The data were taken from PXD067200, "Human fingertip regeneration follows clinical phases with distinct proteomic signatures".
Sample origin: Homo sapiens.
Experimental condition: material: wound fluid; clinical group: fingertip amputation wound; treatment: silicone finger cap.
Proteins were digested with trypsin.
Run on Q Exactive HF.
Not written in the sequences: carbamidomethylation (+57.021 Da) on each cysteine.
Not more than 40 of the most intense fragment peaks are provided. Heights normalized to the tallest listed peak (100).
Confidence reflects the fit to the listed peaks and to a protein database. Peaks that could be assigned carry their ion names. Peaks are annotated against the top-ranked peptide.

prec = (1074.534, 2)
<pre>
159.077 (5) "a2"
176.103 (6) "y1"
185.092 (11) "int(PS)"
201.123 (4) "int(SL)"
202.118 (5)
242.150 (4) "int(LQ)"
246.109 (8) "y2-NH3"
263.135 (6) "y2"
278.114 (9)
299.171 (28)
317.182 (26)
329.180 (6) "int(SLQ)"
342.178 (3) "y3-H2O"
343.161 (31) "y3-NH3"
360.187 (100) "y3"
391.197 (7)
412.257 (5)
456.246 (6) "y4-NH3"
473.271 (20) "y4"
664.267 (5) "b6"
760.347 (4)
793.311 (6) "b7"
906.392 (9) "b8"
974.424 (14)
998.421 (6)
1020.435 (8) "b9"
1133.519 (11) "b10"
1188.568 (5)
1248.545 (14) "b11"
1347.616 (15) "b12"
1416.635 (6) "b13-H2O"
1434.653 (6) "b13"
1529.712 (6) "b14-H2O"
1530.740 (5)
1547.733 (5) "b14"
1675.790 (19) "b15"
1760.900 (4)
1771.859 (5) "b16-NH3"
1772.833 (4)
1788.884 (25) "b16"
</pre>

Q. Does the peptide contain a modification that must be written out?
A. Yes, modified as follows: citrullination on R19.

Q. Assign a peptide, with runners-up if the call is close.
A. DAPDHQELNLDVSLQLPSR(cit)
Reliability: very likely